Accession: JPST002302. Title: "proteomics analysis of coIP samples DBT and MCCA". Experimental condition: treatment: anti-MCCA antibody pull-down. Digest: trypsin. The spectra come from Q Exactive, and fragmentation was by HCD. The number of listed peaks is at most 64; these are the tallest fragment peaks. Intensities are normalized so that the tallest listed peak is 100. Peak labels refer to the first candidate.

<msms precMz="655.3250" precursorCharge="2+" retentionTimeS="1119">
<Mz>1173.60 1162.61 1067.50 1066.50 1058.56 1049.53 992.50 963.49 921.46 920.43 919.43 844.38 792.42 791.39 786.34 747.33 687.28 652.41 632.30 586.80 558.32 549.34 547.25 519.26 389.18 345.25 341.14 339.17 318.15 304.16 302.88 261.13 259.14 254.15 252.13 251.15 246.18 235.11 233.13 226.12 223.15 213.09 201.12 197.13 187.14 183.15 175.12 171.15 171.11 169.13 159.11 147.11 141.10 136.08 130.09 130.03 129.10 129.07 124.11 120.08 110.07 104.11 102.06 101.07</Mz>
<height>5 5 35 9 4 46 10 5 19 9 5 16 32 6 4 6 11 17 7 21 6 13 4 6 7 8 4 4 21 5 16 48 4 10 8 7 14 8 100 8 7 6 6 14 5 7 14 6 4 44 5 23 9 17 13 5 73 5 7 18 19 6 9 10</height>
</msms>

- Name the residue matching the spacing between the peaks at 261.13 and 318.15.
  The step is 57.02; glycine (G) has residue mass 57.02 and matches it.

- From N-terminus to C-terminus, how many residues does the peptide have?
  13 residues.

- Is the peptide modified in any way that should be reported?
  Yes. Reportable: oxidation on M1.

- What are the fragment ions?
  y1 (147.11), y2 (246.18), y3 (345.25), y5 (549.34), y8 (792.42), y9 (921.46), y10 (992.50), y11 (1049.53), y12 (1162.61), b2 (261.13), b3 (318.15), b4 (389.18), y1-H2O (129.10), y1-NH3 (130.09), b2-CH4SO (197.13), b3-CH4SO (254.15), a2 (233.13), internal GA-CO (101.07), internal GA (129.07), internal LG (171.11), internal GFV (304.16), imm(E) (102.06), imm(F) (120.08)

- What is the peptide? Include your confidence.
  M(ox)LGAEGGEGFVVK
How sure: almost certain